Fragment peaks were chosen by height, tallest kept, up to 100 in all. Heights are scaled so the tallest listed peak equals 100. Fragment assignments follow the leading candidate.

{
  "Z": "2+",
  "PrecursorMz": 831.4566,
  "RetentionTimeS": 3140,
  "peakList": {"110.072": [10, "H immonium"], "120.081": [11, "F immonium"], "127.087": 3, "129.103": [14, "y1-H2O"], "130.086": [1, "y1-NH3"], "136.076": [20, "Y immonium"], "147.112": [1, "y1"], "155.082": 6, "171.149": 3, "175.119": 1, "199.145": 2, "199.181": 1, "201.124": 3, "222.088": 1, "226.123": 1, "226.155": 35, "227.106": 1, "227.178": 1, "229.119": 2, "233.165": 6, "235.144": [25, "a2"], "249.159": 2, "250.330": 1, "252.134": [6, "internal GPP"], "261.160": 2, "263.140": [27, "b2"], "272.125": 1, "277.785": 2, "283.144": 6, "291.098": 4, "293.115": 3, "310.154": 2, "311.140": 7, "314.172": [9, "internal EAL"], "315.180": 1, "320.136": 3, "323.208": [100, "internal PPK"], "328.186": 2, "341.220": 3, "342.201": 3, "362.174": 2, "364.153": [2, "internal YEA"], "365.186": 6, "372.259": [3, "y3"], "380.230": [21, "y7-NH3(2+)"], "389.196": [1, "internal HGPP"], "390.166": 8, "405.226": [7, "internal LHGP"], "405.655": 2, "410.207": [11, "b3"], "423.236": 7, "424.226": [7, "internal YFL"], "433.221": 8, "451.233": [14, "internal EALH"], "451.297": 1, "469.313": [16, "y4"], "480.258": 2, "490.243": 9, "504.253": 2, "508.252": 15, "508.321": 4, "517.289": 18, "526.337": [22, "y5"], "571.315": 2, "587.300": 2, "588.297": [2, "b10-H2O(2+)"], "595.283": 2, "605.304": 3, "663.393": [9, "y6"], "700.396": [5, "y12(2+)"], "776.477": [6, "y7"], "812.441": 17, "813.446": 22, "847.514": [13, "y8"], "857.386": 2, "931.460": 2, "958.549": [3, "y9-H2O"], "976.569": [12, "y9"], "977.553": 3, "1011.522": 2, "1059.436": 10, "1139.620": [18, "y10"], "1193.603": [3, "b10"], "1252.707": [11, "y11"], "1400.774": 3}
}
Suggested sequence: VYFLYEALHGPPKK, confident
Chemical formula: C82H120N18O19
Monoisotopic mass: 1660.8977 Da
Precursor mass error: +0.6 ppm
Intensity explained: 61%
Species: Homo sapiens

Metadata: Sample: Homo sapiens. For these spectra the fragmentation method was HCD.